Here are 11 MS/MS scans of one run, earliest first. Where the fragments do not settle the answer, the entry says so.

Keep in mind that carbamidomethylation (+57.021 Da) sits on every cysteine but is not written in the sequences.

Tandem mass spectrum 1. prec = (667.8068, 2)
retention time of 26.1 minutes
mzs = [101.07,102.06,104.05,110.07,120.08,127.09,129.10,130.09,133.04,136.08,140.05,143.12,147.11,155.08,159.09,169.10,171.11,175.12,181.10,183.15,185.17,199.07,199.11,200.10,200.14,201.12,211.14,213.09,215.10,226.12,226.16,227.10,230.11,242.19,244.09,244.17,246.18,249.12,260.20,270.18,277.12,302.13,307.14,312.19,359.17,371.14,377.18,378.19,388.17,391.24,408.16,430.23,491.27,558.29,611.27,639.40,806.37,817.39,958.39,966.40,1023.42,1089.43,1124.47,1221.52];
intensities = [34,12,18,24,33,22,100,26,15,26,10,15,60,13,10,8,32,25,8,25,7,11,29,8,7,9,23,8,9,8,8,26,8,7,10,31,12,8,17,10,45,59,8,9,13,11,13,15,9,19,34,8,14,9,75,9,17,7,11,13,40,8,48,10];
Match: LPTGCGEQ[Deamidated]NMVK (probable); or LPTGCGEQN[Deamidated]MVK (unlikely)
Too few site-determining ions to place the modification firmly.
Modified residues: deamidation on Q8 | Calculated mass: 1333.6006 Da | Share of listed intensity explained: 42% | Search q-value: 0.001 | Protein: C3 and PZP-like alpha-2-macroglobulin domain-containing protein 8 (LOC116306501, A0A6P8J4K2) | Location: 1057-1068
Peak labels, assuming the first:
- 102.06: immonium E
- 104.05: immonium M
- 129.10: y1-H2O
- 130.09: y1-NH3
- 133.04: immonium C(cam)
- 147.11: y1
- 183.15: a2
- 211.14: b2
- 246.18: y2
- 312.19: b3
- 491.27: y4
- 611.27: y11²⁺
- 806.37: y7
- 958.39: b9
- 966.40: y8
- 1023.42: y9
- 1089.43: b10
- 1124.47: y10
- 1221.52: y11

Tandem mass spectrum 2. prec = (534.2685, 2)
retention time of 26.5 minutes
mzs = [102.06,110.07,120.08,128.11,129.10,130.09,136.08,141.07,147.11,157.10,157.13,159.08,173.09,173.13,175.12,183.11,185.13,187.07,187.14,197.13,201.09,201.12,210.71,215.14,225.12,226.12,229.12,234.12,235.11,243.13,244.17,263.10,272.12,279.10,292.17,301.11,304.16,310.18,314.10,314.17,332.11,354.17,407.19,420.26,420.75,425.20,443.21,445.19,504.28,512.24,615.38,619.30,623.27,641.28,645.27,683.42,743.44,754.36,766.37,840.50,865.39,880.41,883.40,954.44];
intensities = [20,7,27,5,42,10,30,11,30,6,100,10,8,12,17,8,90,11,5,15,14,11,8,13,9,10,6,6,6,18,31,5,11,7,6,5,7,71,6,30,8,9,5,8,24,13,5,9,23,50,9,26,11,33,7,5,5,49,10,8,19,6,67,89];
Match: unknown

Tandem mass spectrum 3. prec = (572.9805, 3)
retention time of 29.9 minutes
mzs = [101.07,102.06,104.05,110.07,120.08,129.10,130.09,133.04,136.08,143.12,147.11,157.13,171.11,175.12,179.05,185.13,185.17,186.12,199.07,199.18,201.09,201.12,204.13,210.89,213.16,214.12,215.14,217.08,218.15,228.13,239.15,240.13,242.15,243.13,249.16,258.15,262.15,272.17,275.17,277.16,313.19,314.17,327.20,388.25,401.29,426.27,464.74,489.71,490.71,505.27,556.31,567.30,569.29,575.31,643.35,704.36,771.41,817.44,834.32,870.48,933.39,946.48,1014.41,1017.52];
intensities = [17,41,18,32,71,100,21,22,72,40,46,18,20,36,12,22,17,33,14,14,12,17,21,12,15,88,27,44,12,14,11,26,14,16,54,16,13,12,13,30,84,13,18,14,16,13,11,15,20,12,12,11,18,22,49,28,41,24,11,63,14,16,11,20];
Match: QKSEILAELENEKGK isolated at M+1 (confident)
Modified residues: none | Calculated mass: 1714.9101 Da | Share of listed intensity explained: 27% | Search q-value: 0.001 | Protein: Major antigen-like (LOC116302483, A0A6P8IMP2) | Location: 531-545
Peak labels:
- 101.07: a1
- 102.06: immonium E
- 129.10: y1-H2O
- 130.09: y1-NH3
- 147.11: y1
- 186.12: y2-H2O
- 204.13: y2
- 239.15: b2-H2O
- 240.13: b2-NH3
- 464.74: y8-H2O²⁺
- 569.29: b5-NH3
- 575.31: y5
- 704.36: y6
- 817.44: y7
- 946.48: y8
- 1017.52: y9

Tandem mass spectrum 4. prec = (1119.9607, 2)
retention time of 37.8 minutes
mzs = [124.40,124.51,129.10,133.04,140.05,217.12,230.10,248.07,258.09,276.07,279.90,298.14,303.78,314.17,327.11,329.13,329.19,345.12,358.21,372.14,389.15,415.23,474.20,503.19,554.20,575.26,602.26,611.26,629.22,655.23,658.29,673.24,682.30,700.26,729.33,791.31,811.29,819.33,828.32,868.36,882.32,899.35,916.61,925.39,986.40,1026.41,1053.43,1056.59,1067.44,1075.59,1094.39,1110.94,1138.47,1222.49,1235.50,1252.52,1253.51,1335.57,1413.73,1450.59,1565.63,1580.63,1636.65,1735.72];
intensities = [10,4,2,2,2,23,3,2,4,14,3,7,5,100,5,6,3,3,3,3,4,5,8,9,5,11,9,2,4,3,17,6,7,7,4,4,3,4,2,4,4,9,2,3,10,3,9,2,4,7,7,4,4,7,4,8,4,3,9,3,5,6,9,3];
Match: DCINVADN[Deamidated]IKCDEDCGPNK isolated at M+1 (probable)
Modified residues: deamidation on N8 | Calculated mass: 2236.9035 Da | Share of listed intensity explained: 27% | Protein: Neurogenic locus notch homolog protein 1-like isoform X1 (LOC116305499, A0A6P8IW82) | Location: 1809-1827
Peak labels:
- 129.10: y1-H2O
- 133.04: immonium C(cam)
- 248.07: a2
- 276.07: b2
- 358.21: y3
- 389.15: b3
- 415.23: y4
- 503.19: b4
- 575.26: y5
- 602.26: b5
- 819.33: y7
- 868.36: y15²⁺
- 925.39: y16²⁺
- 1053.43: y18-NH3²⁺
- 1094.39: y9
- 1110.94: prec-NH3²⁺
- 1222.49: y10
- 1335.57: y11
- 1450.59: y12
- 1565.63: y13
- 1636.65: y14
- 1735.72: y15

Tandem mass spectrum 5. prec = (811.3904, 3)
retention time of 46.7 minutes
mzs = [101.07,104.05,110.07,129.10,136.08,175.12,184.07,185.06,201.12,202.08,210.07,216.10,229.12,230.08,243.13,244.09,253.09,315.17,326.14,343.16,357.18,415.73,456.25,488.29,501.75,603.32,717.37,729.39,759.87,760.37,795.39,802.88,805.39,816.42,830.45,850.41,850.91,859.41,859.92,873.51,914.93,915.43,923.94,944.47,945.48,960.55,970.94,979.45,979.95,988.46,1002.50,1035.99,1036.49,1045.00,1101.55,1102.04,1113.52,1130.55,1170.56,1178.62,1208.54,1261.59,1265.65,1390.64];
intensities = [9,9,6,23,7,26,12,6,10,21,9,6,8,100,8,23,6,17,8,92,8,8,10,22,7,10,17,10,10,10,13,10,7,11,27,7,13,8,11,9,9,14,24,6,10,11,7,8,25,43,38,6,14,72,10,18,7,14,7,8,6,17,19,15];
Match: NDILEEQAKEMQGDLNDANKR isolated at M+1 (confident)
Modified residues: none | Calculated mass: 2430.1445 Da | Share of listed intensity explained: 80% | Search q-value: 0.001 | Protein: Major antigen-like (LOC116302485, A0A6P8ILG1) | Location: 607-627
Peak labels:
- 101.07: immonium Q
- 104.05: immonium M
- 175.12: y1
- 201.12: internal-DI-CO
- 202.08: a2
- 229.12: internal-DI
- 230.08: b2
- 243.13: internal-LE
- 315.17: a3
- 326.14: b3-NH3
- 343.16: b3
- 415.73: y7²⁺
- 456.25: b4
- 488.29: y4
- 501.75: y9²⁺
- 603.32: y5
- 717.37: y6
- 759.87: y13²⁺
- 760.37: y13²⁺ isotope
- 795.39: y14²⁺
- 805.39: prec-NH3³⁺
- 830.45: y7
- 850.41: y15-H2O²⁺
- 850.91: y15-NH3²⁺
- 859.41: y15²⁺
- 859.92: y15²⁺ isotope
- 914.93: b16²⁺
- 915.43: y16-NH3²⁺
- 923.94: y16²⁺
- 945.48: y8
- 979.45: y17-H2O²⁺
- 979.95: y17-NH3²⁺
- 988.46: y17²⁺
- 1002.50: y9
- 1035.99: y18-H2O²⁺
- 1036.49: y18-NH3²⁺
- 1045.00: y18²⁺
- 1101.55: y19²⁺
- 1102.04: y19²⁺ isotope
- 1113.52: y10-NH3
- 1130.55: y10
- 1170.56: b10
- 1261.59: y11
- 1390.64: y12

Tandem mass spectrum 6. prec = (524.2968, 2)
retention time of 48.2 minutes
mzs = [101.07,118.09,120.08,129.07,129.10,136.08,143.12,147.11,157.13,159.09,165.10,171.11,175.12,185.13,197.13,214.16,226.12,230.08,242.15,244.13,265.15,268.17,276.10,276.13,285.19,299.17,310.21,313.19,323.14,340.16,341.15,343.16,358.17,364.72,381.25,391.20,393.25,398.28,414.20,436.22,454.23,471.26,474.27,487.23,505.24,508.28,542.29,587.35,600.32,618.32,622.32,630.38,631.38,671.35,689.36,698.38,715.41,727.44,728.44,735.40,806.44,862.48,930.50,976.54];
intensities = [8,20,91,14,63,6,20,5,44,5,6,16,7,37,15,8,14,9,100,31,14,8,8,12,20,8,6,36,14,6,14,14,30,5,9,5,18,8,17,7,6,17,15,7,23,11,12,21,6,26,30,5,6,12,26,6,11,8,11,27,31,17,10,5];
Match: AGLALNDKFV (confident)
Modified residues: none | Calculated mass: 1046.5760 Da | Share of listed intensity explained: 49% | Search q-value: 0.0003 | Protein: Glyceraldehyde-3-phosphate dehydrogenase (LOC116300146, A0A6P8I9T7) | Location: 299-308
Peak labels:
- 101.07: a2
- 118.09: y1
- 120.08: immonium F
- 129.07: b2
- 214.16: a3
- 242.15: b3
- 265.15: y2
- 285.19: a4
- 299.17: internal-ALN
- 313.19: b4
- 343.16: internal-LND
- 358.17: internal-NDK
- 391.20: internal-DKF
- 393.25: y3
- 414.20: internal-ALND
- 471.26: internal-LNDK
- 505.24: internal-NDKF
- 508.28: y4
- 622.32: y5
- 735.40: y6
- 806.44: y7
- 930.50: b9
- 976.54: y9

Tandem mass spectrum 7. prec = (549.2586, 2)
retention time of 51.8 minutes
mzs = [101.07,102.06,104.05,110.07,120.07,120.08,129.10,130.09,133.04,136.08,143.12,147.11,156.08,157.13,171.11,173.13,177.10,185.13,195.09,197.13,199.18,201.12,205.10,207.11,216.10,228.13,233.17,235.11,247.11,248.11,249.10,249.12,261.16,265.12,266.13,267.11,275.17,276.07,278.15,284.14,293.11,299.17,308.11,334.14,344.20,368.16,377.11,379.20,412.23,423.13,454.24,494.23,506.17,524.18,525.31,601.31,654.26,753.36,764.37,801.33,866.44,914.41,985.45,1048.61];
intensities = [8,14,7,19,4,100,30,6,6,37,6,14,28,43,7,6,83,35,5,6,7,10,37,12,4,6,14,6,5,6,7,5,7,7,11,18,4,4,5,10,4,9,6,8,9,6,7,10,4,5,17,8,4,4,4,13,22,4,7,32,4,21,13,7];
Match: GFEYFGIQH (confident)
Modified residues: none | Calculated mass: 1096.4978 Da | Share of listed intensity explained: 51% | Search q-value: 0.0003
Peak labels:
- 101.07: immonium Q
- 102.06: immonium E
- 110.07: immonium H
- 120.08: immonium F
- 136.08: immonium Y
- 143.12: internal-GI-CO
- 156.08: y1
- 171.11: internal-GI
- 177.10: a2
- 205.10: b2
- 265.12: internal-EY-CO
- 266.13: y2-H2O
- 267.11: y2-NH3
- 284.14: y2
- 293.11: internal-EY
- 299.17: internal-GIQ
- 334.14: b3
- 368.16: internal-YFG
- 454.24: y4
- 601.31: y5
- 764.37: y6

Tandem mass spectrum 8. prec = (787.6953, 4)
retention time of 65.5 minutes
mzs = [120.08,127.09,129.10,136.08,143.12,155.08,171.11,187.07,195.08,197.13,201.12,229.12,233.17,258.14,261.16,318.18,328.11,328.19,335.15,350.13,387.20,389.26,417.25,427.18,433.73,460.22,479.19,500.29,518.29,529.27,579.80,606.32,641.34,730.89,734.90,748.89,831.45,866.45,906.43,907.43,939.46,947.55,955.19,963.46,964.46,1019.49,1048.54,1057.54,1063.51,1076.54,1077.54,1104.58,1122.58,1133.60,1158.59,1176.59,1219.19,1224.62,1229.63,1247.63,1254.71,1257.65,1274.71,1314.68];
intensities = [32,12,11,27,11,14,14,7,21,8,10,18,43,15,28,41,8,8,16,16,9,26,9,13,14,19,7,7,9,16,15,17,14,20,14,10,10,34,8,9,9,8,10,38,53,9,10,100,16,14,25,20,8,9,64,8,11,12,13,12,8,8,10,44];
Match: no reliable match

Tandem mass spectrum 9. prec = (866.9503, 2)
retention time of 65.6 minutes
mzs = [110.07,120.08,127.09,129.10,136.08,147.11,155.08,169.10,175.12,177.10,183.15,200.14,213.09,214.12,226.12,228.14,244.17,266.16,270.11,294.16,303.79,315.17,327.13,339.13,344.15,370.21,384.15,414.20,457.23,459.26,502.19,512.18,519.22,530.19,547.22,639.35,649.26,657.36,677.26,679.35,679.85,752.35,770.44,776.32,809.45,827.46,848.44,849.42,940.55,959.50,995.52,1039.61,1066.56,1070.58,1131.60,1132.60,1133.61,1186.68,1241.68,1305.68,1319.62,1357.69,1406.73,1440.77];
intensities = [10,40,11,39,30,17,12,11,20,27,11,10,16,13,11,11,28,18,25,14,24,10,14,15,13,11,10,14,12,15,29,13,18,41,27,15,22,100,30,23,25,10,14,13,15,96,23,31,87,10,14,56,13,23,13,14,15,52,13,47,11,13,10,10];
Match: GPDNYFVLGLPTGGTPK (confident)
Modified residues: none | Calculated mass: 1731.8832 Da | Share of listed intensity explained: 57% | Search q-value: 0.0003 | Protein: Glucosamine-6-phosphate isomerase (LOC116307094, A0A6P8J7L0) | Location: 30-46
Peak labels:
- 120.08: immonium F
- 127.09: a2
- 129.10: y1-H2O
- 136.08: immonium Y
- 147.11: y1
- 155.08: b2
- 213.09: internal-PD
- 244.17: y2
- 270.11: b3
- 327.13: internal-PDN
- 384.15: b4
- 414.20: internal-PTGGT
- 459.26: y5
- 519.22: a5
- 530.19: b5-NH3
- 547.22: b5
- 639.35: y7-H2O
- 657.36: y7
- 677.26: b6-NH3
- 770.44: y8
- 776.32: b7-NH3
- 809.45: y9-H2O
- 827.46: y9
- 940.55: y10
- 1039.61: y11
- 1186.68: y12

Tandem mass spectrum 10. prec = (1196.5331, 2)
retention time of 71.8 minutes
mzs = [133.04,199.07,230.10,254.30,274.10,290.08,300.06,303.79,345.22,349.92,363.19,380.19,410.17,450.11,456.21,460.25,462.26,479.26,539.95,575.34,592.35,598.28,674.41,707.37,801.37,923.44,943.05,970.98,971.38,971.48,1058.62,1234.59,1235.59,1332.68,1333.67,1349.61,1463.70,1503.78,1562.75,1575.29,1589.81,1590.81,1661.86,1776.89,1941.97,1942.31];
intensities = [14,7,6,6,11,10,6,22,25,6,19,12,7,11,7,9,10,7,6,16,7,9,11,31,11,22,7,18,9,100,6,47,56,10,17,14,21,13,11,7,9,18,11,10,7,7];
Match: CECPPGQVLDPVDGFCVDLGR isolated at M+2 (likely); or CECPPGQ[Deamidated]VLDPVDGFCVDLGR isolated at M+1 (unlikely)
The extra dalton could be deamidation or an isotope peak.
Protein: Fibrillin-2-like (LOC116300762, A0A6P8IFT4) | Location: 1646-1666
Peak labels, assuming the first:
- 133.04: a1
- 290.08: b2
- 345.22: y3
- 380.19: internal-PPGQ
- 450.11: b3
- 460.25: y4
- 479.26: internal-PPGQV
- 592.35: internal-PPGQVL
- 923.44: y8
- 970.98: y18²⁺
- 971.48: y18²⁺ isotope
- 1234.59: y11
- 1235.59: y11 isotope
- 1349.61: y12

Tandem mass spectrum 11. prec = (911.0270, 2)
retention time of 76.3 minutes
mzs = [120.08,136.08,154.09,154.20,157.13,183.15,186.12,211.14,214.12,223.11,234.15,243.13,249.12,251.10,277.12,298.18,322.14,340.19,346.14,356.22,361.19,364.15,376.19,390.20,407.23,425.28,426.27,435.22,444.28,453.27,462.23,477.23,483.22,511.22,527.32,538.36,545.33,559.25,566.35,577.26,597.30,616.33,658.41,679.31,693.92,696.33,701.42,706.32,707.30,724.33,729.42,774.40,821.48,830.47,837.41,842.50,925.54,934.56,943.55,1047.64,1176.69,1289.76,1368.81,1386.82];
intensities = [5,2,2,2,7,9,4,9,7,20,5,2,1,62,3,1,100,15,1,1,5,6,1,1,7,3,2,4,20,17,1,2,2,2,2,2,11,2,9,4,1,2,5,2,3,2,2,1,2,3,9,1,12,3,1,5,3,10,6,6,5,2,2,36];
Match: SYAIPLEIIYLTPLSK (confident)
Modified residues: none | Calculated mass: 1820.0335 Da | Share of listed intensity explained: 81% | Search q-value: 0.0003
Peak labels:
- 136.08: immonium Y
- 183.15: internal-IP-CO
- 211.14: internal-IP
- 223.11: a2
- 234.15: y2
- 243.13: internal-LE
- 251.10: b2
- 298.18: internal-PLS
- 322.14: b3
- 340.19: internal-PLE
- 356.22: internal-LEI
- 407.23: a4
- 425.28: internal-LTPL
- 426.27: y4-H2O
- 435.22: b4
- 444.28: y4
- 453.27: internal-IPLE
- 527.32: y5-H2O
- 545.33: y5
- 566.35: internal-PLEII
- 658.41: y6
- 693.92: y12²⁺
- 729.42: internal-PLEIIY
- 774.40: b7
- 821.48: y7
- 934.56: y8
- 1047.64: y9
- 1176.69: y10
- 1289.76: y11
- 1368.81: y12-H2O
- 1386.82: y12

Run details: The sample was prepared from Actinia fragacea. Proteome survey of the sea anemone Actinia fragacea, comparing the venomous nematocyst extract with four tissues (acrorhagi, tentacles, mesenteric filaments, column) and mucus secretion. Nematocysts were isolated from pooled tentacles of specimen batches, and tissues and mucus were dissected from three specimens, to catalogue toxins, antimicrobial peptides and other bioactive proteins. The sample: extract: SDT buffer protein extract, trypsin digest. The protease here was trypsin. Instrument used: Q Exactive HF. Fragmentation used: HCD.